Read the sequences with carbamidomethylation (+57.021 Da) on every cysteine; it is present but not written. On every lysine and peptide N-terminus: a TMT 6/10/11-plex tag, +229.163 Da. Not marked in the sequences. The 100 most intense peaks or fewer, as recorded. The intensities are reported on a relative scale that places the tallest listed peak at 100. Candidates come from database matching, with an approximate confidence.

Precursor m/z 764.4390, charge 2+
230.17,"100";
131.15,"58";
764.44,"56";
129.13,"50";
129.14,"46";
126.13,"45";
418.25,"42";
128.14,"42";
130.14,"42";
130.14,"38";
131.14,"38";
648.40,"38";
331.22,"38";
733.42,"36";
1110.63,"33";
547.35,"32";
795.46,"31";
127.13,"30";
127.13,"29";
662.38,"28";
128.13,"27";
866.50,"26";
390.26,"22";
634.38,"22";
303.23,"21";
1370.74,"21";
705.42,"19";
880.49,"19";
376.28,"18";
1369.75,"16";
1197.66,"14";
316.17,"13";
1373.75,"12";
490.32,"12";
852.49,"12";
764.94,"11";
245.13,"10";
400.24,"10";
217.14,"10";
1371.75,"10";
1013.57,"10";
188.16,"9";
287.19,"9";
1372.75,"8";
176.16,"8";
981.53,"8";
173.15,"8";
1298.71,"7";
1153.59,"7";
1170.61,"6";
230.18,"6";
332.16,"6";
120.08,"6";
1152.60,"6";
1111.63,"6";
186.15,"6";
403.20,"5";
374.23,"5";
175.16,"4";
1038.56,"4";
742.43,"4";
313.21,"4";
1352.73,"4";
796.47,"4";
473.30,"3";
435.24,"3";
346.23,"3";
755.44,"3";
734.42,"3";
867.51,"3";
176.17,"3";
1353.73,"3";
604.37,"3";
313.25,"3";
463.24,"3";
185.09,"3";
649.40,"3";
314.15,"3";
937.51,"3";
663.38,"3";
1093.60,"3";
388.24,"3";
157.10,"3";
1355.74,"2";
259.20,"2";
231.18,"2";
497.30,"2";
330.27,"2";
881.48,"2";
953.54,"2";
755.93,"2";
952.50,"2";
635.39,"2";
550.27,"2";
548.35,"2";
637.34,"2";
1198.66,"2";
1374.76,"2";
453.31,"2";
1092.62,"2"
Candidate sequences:
  TSPFAFTGNK, probability 99%
Elemental formula: C65[13C]8H112N14[15N]2O19; Theoretical neutral mass: 1526.8499 Da; Precursor mass error: +8.9 ppm; Bonds covered: 9 of 9; Measured neutral mass: 1526.863 Da
Fragment assignments: 120.08 (imm F); 126.13 (tag reporter); 127.13 (tag reporter); 127.13 (tag reporter); 128.13 (tag reporter); 128.14 (tag reporter); 129.13 (tag reporter); 129.14 (tag reporter); 130.14 (tag reporter); 130.14 (tag reporter); 131.14 (tag reporter); 131.15 (tag reporter); 157.10 (internal SP-CO); 185.09 (internal SP); 217.14 (internal PF-CO); 230.17 (intact tag); 231.18 (intact tag+i); 245.13 (internal PF); 303.23 (a1); 314.15 (internal SPF-H2O); 316.17 (internal PFA); 331.22 (b1); 332.16 (internal SPF); 376.28 (y1); 390.26 (a2); 400.24 (b2-H2O); 403.20 (internal SPFA); 418.25 (b2); 463.24 (internal PFAF); 473.30 (y2-NH3); 490.32 (y2); 497.30 (b3-H2O); 547.35 (y3); 548.35 (y3+i); 634.38 (a4); 635.39 (a4+i); 648.40 (y4); 649.40 (y4+i); 662.38 (b4); 663.38 (b4+i); 705.42 (a5); 733.42 (b5); 734.42 (b5+i); 755.44 (precursor-H2O²⁺); 755.93 (precursor-H2O²⁺+i); 764.44 (precursor²⁺); 764.94 (precursor²⁺+i); 795.46 (y5); 796.47 (y5+i); 852.49 (a6); 866.50 (y6); 867.51 (y6+i); 880.49 (b6); 881.48 (b6+i); 953.54 (a7); 981.53 (b7); 1013.57 (y7); 1038.56 (b8); 1092.62 (y8-H2O); 1093.60 (y8-NH3); 1110.63 (y8); 1111.63 (y8+i); 1152.60 (b9); 1197.66 (y9); 1198.66 (y9+i)

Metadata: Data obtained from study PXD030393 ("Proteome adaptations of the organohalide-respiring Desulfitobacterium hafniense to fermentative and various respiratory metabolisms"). Derived from Desulfitobacterium hafniense DCB-2. Sample conditions: strain: DCB-2; material: cells; extract: OFF-Gel peptide fraction; fraction: 12. The peptides come from proteins digested with trypsin. Tandem mass spectra were obtained on Orbitrap Fusion Lumos by means of HCD fragmentation.